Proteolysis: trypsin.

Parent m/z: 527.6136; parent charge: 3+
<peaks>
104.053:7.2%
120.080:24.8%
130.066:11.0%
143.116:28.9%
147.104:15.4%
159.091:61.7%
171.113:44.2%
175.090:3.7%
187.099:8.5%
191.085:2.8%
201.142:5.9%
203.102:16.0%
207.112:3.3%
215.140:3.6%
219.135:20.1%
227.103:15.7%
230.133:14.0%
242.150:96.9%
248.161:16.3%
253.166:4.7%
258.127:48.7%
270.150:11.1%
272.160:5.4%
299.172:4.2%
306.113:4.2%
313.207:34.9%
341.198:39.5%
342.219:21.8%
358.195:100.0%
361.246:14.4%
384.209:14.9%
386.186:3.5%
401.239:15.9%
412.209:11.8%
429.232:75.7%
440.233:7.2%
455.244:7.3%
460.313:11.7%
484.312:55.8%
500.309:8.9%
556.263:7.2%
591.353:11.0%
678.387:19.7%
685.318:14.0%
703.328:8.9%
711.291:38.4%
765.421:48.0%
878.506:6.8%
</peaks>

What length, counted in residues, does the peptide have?
It contains 14 residues.

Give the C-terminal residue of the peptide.
The residue is lysine (K).

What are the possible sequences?
VFTPEEISSMVLTK
Est. probability: 99%

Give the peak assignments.
104.05  immonium M
120.08  immonium F
248.16  y2
361.25  y3
460.31  y4
591.35  y5
678.39  y6
685.32  b6-H2O
703.33  b6
765.42  y7
878.51  y8

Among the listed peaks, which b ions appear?
b6.

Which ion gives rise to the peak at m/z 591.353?
That's y5 at m/z 591.353, in other words the last 5 residues (MVLTK), charge 1+.

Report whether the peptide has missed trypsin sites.
No, none.

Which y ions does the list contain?
y2, y3, y4, y5, y6, y7 and y8.